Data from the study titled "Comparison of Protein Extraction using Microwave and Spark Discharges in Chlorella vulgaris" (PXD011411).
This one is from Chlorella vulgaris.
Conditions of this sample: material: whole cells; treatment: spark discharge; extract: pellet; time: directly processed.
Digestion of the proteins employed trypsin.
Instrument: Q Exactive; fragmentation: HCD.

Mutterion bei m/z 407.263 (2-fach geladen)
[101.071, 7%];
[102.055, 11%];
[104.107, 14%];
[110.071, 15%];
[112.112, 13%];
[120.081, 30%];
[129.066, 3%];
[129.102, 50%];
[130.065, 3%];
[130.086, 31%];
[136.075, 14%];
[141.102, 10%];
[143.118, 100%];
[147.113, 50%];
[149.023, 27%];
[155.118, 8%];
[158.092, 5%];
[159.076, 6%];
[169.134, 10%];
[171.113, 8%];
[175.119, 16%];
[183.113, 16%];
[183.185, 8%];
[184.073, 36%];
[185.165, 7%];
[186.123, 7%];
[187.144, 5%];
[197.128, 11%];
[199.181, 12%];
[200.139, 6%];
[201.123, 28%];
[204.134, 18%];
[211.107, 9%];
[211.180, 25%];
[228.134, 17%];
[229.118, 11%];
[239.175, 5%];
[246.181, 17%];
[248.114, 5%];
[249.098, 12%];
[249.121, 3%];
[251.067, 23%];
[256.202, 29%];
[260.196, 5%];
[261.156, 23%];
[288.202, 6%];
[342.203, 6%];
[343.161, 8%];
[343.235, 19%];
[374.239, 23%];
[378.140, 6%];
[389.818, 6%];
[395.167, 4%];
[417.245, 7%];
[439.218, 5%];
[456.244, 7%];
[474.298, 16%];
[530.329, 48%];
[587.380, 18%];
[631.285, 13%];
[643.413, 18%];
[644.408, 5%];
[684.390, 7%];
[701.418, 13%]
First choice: (+57.02)-LIGVLGGK (90%)
Modifications: carbamidomethylation on the N-terminus; Molecular formula: C37H68N10O10; Monoisotopic mass: 812.5120 Da; Matched intensity: 42%; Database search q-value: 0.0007; Measured neutral mass: 812.511 Da; Order not shown by the fragments: G3-V4
Fragment assignments: 147.113 y1, 204.134 y2, 261.156 y3, 374.239 y4, 530.329 y6, 643.413 y7, 171.113 b1, 129.102 y1-H2O, 130.086 y1-NH3, 186.123 y2-H2O, 143.118 a1, 256.202 a2, 228.134 internal LGG